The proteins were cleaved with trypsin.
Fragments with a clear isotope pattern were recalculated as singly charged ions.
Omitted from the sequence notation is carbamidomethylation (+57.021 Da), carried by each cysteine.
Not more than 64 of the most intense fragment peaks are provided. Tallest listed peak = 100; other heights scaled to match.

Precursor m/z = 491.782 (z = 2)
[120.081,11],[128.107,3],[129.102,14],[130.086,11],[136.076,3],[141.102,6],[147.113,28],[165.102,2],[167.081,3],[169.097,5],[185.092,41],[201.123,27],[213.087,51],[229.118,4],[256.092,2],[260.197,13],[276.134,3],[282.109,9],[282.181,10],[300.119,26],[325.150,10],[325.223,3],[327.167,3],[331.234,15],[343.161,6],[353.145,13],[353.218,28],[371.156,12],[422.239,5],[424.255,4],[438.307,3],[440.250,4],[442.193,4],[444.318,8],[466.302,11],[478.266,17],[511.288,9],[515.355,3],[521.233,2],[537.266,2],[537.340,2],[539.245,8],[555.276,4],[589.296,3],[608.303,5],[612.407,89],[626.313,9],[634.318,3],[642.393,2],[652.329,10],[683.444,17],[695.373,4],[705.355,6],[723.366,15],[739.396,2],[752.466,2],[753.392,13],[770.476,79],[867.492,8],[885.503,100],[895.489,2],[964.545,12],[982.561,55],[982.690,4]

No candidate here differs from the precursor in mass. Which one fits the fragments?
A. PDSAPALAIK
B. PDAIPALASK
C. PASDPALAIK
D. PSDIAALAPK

Option A: PDSAPALAIK.

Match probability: 0.99
Ions assigned: y1 at 147.113, y2 at 260.197, y3 at 331.234, y4 at 444.318, y5 at 515.355, y6 at 612.407, y7 at 683.444, y8 at 770.476, y9 at 885.503, b2 at 213.087, b3 at 300.119, b4 at 371.156, b6 at 539.245, b7 at 652.329, b8 at 723.366, y1-H2O at 129.102, y1-NH3 at 130.086, y8-H2O at 752.466, y9-H2O at 867.492, b3-H2O at 282.109, b4-H2O at 353.145, b6-H2O at 521.233, b7-H2O at 634.318, b8-H2O at 705.355, a2 at 185.092, a4 at 343.161, a8 at 695.373, precursor at 982.561, int(AP-CO) at 141.102, int(AP) at 169.097, int(PAL) at 282.181, int(SAPA) at 327.167, int(APAL) at 353.218, int(PALAI) at 466.302